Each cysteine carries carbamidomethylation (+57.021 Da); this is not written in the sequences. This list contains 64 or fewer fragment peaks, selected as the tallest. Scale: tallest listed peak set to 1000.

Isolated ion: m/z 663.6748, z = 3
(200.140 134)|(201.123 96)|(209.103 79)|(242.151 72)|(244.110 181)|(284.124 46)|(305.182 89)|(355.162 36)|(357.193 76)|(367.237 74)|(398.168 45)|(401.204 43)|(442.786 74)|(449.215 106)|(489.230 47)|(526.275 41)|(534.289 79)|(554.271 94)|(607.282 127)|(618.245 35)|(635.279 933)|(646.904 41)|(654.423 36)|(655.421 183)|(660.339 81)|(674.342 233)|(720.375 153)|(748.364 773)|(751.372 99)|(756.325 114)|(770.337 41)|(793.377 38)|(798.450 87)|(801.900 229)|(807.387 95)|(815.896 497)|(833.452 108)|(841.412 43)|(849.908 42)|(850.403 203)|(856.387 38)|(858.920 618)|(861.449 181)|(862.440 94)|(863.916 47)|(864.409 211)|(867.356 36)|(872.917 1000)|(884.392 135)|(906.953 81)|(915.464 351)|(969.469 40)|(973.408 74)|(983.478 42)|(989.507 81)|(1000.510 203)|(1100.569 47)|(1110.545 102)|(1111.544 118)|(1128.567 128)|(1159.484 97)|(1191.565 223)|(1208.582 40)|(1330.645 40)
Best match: RYEGEIIQSDRPGENIL
Conf.: tentative, 50%
Alternatives: RYEGEILQSDRPGENIL [tentative, 50%]
Peak identities for the first candidate: [(242.151, "int(IQ)"), (284.124, "int(PGE)"), (398.168, "int(PGEN)"), (449.215, "b3"), (607.282, "a5"), (635.279, "b5"), (674.342, "b11^2+"), (748.364, "b6"), (751.372, "b13^2+"), (798.450, "y7"), (807.387, "b14-NH3^2+"), (815.896, "b14^2+"), (833.452, "a7"), (861.449, "b7"), (863.916, "b15-H2O^2+"), (864.409, "b15-NH3^2+"), (872.917, "b15^2+"), (983.478, "y9-NH3"), (989.507, "b8"), (1000.510, "y9"), (1111.544, "y10-NH3"), (1128.567, "y10"), (1191.565, "b10"), (1330.645, "b11-NH3")]

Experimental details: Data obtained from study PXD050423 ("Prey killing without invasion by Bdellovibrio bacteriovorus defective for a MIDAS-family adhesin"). Proteomics of empty E. coli prey bdelloplasts left after predation by a Bdellovibrio bacteriovorus mutant lacking the MIDAS adhesin gene bd0875. The aim was to show that predator proteins secreted during failed invasion remain in the dead prey. A single enriched sample was analysed. Urea denaturation, TCEP reduction, chloroacetamide alkylation, LysC and trypsin digestion, C18 stage-tip desalting; nanoLC (C18, 120 min gradient) on Q Exactive, DDA, HCD. Experimental condition: organism: Escherichia coli prey with Bdellovibrio bacteriovorus predator; strain: B. bacteriovorus HD100 Δbd0875 on E. coli S17-1; material: empty bdelloplasts enriched by Percoll gradient; genotype: predator deletion of bd0875 (MIDAS adhesin). The sample was digested using trypsin. The measurements used Q Exactive as the mass spectrometer and HCD for fragmentation.